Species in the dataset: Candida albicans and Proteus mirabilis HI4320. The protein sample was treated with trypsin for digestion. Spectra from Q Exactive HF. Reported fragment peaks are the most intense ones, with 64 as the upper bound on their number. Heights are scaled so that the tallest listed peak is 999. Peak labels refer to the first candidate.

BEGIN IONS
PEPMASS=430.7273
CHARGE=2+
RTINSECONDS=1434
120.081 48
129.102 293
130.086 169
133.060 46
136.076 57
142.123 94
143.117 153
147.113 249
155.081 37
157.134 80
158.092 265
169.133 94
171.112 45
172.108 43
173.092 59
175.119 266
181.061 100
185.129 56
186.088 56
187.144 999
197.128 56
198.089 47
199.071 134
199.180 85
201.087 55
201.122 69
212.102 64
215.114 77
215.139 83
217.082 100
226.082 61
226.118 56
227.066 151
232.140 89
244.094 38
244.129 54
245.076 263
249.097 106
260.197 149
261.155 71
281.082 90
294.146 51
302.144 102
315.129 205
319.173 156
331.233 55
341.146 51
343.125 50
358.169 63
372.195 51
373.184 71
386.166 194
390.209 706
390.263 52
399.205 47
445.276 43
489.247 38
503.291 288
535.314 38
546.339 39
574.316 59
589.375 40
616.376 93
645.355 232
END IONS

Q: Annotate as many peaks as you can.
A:
- 158.092: y1-NH3
- 175.119: y1
- 215.114: y2-NH3
- 217.082: a2
- 227.066: b2-H2O
- 232.140: y2
- 245.076: b2
- 302.144: y3-NH3
- 319.173: y3
- 372.195: y4-H2O
- 373.184: y4-NH3
- 390.209: y4
- 503.291: y5
- 616.376: y6

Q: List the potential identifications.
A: EDLIASGR 0.99
Probable co-eluting peptide: TLAENALK, charge 2, m/z 430.25; its peaks: y1 147.113, b2 215.139, y2 260.197, y3 331.233, y4 445.276, y5 574.316, y6 645.355